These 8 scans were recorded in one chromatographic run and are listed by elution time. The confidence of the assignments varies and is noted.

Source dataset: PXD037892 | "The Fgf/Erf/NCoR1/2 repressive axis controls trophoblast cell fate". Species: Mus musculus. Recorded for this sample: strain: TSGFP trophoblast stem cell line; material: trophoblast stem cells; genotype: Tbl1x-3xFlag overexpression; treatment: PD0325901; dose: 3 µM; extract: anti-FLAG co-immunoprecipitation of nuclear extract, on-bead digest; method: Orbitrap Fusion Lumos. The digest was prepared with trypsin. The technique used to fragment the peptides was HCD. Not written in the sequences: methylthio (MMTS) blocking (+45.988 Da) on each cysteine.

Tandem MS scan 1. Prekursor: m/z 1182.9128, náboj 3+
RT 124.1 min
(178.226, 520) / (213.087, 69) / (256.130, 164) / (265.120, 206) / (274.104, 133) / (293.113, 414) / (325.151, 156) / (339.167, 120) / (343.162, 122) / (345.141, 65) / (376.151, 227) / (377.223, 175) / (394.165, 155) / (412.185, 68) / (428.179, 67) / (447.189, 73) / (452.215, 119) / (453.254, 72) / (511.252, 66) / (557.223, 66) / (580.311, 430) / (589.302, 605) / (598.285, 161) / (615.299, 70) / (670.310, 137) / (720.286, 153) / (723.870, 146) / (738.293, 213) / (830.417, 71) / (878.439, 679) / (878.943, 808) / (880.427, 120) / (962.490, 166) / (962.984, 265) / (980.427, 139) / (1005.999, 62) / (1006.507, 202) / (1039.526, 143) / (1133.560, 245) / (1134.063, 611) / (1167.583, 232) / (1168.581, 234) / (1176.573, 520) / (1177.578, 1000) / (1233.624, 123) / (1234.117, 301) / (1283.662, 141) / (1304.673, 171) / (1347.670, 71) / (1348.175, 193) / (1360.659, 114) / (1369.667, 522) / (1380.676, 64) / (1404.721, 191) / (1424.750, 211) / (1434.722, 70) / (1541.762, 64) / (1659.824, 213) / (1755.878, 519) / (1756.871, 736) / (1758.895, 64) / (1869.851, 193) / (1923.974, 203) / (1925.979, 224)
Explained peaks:
256.130: int(SPA)
265.120: a2
274.104: int(ASD)
293.113: b2
343.162: int(SPAS)
345.141: int(ASDA)
376.151: b3-H2O
377.223: y3
394.165: b3
447.189: b4-H2O
452.215: int(PPQE)
511.252: int(PASSPA)
580.311: int(PPQEK)
589.302: y5
720.286: b7-H2O
738.293: b7
878.439: y15^2
878.943: y15^2 13C
880.427: y7
962.490: y17^2
962.984: y17^2 13C
980.427: b9
1005.999: y18^2
1006.507: y18^2 13C
1133.560: y21^2
1134.063: y21^2 13C
1168.581: y22-NH3^2
1176.573: y10
1177.578: y10 13C
1233.624: b24^2
1234.117: b24^2 13C
1304.673: y11
1347.670: y25^2
1348.175: y25^2 13C
1755.878: y15
1756.871: y15 13C
1923.974: y17
Best match: YETASDAIEVISPASSPAPPQEKPQAYQPDMVK selected as M+2 (65%); else YETASDAIEVISPASSPAPPQ[+0.9840]EKPQAYQPDMVK selected as M+1 (25%)
Protein match: Nuclear receptor corepressor 1 (Ncor1, Q60974) | Protein's organism: Mus musculus | Observed mass: 3545.717 Da (M+2 peak)

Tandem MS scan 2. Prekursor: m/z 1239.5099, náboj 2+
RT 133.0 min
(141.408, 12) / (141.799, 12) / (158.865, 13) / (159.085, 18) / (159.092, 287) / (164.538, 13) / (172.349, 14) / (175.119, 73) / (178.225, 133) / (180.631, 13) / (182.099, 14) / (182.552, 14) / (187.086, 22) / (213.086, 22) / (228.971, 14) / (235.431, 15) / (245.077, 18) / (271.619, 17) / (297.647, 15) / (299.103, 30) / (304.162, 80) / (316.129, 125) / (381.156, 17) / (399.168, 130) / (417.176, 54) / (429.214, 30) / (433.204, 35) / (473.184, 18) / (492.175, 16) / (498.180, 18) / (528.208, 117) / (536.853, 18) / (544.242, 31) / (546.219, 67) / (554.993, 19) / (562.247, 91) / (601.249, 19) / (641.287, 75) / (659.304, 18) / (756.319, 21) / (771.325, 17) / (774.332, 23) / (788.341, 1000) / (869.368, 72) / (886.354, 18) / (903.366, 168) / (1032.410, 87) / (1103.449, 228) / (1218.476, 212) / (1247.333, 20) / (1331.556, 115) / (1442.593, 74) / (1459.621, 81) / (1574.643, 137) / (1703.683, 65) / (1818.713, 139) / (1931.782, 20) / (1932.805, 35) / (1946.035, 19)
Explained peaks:
159.092: immonium W
175.119: y1
213.086: b2-H2O
245.077: int(DE)
304.162: y2
316.129: int(WE)
399.168: b3-H2O
417.176: b3
429.214: int(WEL)
433.204: y3
473.184: int(LDED)
528.208: b4-H2O
544.242: y4-H2O
546.219: b4
562.247: y4
641.287: b5-H2O
659.304: b5
756.319: b6-H2O
774.332: b6
788.341: y6
903.366: b7
1032.410: y8
1103.449: y9
1218.476: y10
1331.556: y11
1442.593: y12-NH3
1459.621: y12
1574.643: b13
1703.683: y14
1818.713: y15
1931.782: y16
Best match: ETWELDEDQLDAEDPEEEER selected as M+1 (99%)
Monoisotopic mass: 2476.0038 Da | Cleavages seen: 16 of 19 | Protein match: Ribosomal biogenesis protein LAS1L (Las1l, A2BE28) | Protein's organism: Mus musculus | Observed mass: 2477.005 Da (M+1 peak)

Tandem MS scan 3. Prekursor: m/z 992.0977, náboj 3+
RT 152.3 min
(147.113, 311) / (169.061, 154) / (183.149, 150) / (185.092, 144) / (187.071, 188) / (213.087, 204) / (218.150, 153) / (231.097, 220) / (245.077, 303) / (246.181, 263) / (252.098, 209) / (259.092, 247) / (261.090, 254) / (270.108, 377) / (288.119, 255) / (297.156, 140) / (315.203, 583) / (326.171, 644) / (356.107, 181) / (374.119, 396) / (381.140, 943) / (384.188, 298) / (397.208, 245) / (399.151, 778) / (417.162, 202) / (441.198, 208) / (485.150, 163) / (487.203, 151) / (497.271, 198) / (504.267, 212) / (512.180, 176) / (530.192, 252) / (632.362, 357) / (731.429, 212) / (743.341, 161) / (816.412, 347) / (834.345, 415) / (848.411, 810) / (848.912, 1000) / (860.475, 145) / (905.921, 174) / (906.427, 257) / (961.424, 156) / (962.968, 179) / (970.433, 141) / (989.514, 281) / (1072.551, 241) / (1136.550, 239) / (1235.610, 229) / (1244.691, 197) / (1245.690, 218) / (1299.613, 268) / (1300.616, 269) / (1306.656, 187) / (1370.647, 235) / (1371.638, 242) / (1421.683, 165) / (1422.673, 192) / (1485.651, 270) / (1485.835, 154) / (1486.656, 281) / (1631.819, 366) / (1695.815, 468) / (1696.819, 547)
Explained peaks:
147.113: y1
169.061: b2-H2O
187.071: b2
246.181: y2
270.108: b3-H2O
288.119: b3
326.171: int(LDP)
356.107: int(EDE-H2O)
374.119: int(EDE)
397.208: int(PLDA)
399.151: b4-H2O
417.162: b4
441.198: int(DPLD)
487.203: int(DEEL)
504.267: y4
530.192: b5-H2O
632.362: y5
731.429: y6
743.341: y12^2
816.412: y14-CH4SO^2
848.411: y14^2
848.912: y14^2 13C
860.475: y7
905.921: y15^2
906.427: y15^2 13C
970.433: prec-CH4SO^3
989.514: y8
1072.551: y9-CH4SO
1136.550: y9
1235.610: y10-CH4SO
1299.613: y10
1300.616: y10 13C
1306.656: y11-CH4SO
1370.647: y11
1421.683: y12-CH4SO
1631.819: y14-CH4SO
1695.815: y14
1696.819: y14 13C
Best match: EGTEMEDEELDPLDAYM[+15.9949]EEVKEEVK selected as M+1 (99%)
Monoisotopic mass: 2972.2678 Da | Cleavages seen: 16 of 24 | Protein match: Probable ATP-dependent RNA helicase DDX46 (Ddx46, Q569Z5) | Protein's organism: Mus musculus | Observed mass: 2973.271 Da (M+1 peak)

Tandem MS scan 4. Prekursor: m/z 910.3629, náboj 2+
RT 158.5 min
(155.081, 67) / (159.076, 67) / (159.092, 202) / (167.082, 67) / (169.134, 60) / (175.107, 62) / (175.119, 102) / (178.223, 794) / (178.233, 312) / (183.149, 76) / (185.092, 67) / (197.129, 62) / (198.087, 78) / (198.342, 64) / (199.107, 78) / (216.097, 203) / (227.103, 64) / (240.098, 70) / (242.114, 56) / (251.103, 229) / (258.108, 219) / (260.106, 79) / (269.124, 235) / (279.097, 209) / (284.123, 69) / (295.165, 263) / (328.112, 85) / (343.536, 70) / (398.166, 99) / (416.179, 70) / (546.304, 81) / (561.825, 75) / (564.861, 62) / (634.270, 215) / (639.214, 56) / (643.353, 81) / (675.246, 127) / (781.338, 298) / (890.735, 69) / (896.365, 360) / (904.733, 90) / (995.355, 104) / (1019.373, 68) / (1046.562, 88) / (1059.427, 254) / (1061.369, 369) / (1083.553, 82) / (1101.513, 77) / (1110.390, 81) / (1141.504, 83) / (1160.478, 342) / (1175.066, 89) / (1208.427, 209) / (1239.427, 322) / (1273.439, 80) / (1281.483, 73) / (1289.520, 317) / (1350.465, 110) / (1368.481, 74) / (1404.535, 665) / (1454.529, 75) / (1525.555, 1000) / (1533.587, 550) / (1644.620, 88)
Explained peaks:
159.076: b2
198.087: int(SQ-H2O)
216.097: int(SQ)
240.098: int(QE-H2O)
251.103: int(YD-CO)
258.108: int(QE)
269.124: b3-H2O
279.097: int(YD)
295.165: y2
398.166: b4-H2O
416.179: b4
634.270: y5
781.338: y6
896.365: y7
1059.427: y8
1160.478: y9
1289.520: y10
1404.535: y11
1525.555: b13
1533.587: y12
1644.620: y13-NH3
Best match: ASQEDETYDFTTDYI + a sodium ion in place of a proton (+21.982 Da) (site open) (90%)
Protein match: Guanine nucleotide-binding protein-like 3 (Gnl3, Q8CI11) | Protein's organism: Mus musculus | Observed mass: 1818.711 Da

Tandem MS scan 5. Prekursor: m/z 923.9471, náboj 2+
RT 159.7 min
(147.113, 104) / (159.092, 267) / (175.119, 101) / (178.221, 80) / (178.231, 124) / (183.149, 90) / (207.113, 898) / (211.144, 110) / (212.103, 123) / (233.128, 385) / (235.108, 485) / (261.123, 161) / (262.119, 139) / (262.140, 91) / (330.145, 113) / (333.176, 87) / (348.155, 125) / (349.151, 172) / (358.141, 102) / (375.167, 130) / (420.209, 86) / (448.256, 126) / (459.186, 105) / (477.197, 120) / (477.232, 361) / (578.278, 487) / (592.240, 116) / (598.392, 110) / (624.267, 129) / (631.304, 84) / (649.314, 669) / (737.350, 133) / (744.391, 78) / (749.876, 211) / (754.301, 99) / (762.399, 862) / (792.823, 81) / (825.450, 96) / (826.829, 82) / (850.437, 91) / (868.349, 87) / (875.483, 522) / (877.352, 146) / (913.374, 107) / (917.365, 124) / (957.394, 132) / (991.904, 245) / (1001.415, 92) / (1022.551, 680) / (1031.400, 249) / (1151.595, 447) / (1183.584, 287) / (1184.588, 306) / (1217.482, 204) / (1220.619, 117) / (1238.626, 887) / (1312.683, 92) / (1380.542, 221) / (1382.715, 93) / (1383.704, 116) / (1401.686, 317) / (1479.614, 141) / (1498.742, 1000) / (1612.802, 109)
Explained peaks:
147.113: y1
207.113: a2
212.103: int(NP)
233.128: int(PY-CO)
235.108: b2
261.123: int(PY)
262.119: int(FN)
262.140: y2
330.145: int(PYS-H2O)
333.176: y3
348.155: int(PYS)
349.151: b3
375.167: int(NPY)
420.209: y4
477.197: int(PYSE)
477.232: y5
578.278: y6
592.240: b5-NH3
624.267: int(PYSEF)
631.304: y7-H2O
649.314: y7
737.350: int(PYSEFI)
744.391: y8-H2O
749.876: y14^2
762.399: y8
875.483: y9
1022.551: y10
1151.595: y11
1220.619: y12-H2O
1238.626: y12
1401.686: y13
1498.742: y14
Best match: SFNPYSEFILATGSADK (99%)
Monoisotopic mass: 1845.8785 Da | Precursor error: +0.6 ppm | Cleavages seen: 15 of 16 | Observed mass: 1845.880 Da

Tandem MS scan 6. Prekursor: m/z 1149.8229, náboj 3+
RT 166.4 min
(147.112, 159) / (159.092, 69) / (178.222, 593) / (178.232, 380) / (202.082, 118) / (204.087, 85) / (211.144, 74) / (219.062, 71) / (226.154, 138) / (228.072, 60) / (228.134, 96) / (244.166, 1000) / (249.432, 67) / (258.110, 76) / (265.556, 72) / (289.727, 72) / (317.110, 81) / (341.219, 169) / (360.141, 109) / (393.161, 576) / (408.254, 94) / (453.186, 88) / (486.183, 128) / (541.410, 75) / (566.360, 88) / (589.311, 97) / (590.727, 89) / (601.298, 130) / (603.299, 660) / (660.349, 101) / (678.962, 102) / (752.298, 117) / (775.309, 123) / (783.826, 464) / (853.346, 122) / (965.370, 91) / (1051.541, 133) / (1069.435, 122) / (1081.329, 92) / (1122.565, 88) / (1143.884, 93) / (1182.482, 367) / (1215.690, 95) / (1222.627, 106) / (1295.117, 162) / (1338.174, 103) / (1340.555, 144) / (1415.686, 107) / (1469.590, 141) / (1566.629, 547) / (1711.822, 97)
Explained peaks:
147.112: y1
202.082: int(NS)
211.144: int(PL)
226.154: y2-H2O
228.134: int(LN)
244.166: y2
317.110: int(NSD)
360.141: int(CPL)
393.161: y3
601.298: b6-H2O
603.299: y5
752.298: y6
775.309: y14-NH3^2
783.826: y14^2
853.346: y7
1182.482: y10
1469.590: y13
1566.629: y14
Best match: LAFGTEGDVDSASSLNSDNPGTENSQTCPLCPK selected as M+1 (90%)
Monoisotopic mass: 3445.4418 Da | Cleavages seen: 9 of 32 | Protein match: tRNA (guanine(27)-N(2))-dimethyltransferase (Trmt1l, A2RSY6) | Protein's organism: Mus musculus | Observed mass: 3446.447 Da (M+1 peak)

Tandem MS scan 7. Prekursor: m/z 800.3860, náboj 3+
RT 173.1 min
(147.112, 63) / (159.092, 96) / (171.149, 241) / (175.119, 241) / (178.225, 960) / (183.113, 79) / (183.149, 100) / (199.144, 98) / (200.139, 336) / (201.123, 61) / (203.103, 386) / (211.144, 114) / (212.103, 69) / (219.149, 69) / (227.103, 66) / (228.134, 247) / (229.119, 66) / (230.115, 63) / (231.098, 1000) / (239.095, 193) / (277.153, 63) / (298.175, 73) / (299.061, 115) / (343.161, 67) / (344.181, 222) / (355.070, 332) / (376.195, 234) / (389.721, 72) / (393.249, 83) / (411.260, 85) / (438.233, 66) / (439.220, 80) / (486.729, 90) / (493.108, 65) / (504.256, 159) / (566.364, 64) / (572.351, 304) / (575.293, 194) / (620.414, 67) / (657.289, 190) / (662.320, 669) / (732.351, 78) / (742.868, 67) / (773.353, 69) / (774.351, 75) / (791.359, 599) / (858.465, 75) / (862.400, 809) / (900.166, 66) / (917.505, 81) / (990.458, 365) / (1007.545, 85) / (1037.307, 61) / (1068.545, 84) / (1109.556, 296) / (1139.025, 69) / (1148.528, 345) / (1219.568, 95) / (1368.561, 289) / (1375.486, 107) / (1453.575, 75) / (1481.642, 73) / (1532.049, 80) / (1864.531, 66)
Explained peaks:
175.119: y1
183.113: int(LS-H2O)
183.149: int(LP-CO)
201.123: int(LS)
203.103: a2
211.144: int(LP)
212.103: int(TQ-H2O)
230.115: int(TQ)
231.098: b2
277.153: int(LY)
298.175: int(PLS)
344.181: b3
376.195: y3
411.260: int(LPLS)
486.729: y9-H2O^2
504.256: y4
575.293: y5
662.320: y6
773.353: y7-H2O
774.351: y7-H2O 13C
791.359: y7
862.400: y8
917.505: b8
990.458: y9
1148.528: y11
1219.568: y12
1368.561: y13
1481.642: y14
Best match: TELPLSLYLCAGTQAESAQSNR selected as M+1 (99%)
Monoisotopic mass: 2397.1304 Da | Cleavages seen: 14 of 21 | Protein match: Glutamate-rich WD repeat-containing protein 1 (Grwd1, Q810D6) | Protein's organism: Mus musculus | Observed mass: 2398.136 Da (M+1 peak)

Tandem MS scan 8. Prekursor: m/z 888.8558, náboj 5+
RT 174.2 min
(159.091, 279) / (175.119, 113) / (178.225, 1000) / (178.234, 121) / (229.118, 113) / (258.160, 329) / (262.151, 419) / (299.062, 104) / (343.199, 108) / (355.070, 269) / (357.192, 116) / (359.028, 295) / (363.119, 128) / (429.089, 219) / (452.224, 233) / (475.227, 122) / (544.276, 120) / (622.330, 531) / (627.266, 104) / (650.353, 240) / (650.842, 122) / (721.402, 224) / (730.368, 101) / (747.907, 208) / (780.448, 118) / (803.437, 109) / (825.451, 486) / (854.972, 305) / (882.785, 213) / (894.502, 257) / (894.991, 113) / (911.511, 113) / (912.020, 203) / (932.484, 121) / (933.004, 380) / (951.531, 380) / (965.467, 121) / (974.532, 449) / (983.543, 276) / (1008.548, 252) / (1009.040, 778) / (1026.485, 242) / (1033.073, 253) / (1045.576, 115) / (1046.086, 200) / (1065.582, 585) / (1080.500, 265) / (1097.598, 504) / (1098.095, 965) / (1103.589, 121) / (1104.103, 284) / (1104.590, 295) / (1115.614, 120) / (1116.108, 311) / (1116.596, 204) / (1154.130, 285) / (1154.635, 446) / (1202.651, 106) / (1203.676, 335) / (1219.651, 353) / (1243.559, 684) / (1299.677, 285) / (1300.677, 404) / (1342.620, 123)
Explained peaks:
159.091: immonium W
175.119: y1
343.199: int(TQL)
452.224: y3
622.330: y5
721.402: y6
854.972: b14^2
911.511: b15^2
912.020: b15^2 13C
965.467: y8
974.532: b17-H2O^2
983.543: b17^2
1033.073: b18^2
1080.500: y9
1097.598: b19^2
1098.095: b19^2 13C
1154.130: b20^2
1154.635: b20^2 13C
1203.676: b21^2
1243.559: y10
1342.620: y11
Best match: KTQLEHILLRPDTYIGSVELVTQQM[+15.9949]WVYDEDVGINYR selected as M+2 (85%); else something unlisted (15%)
Monoisotopic mass: 4437.2315 Da | Cleavages seen: 15 of 36 | Protein match: DNA topoisomerase 2-alpha (Top2a, Q01320) | Protein's organism: Mus musculus | Observed mass: 4439.243 Da (M+2 peak)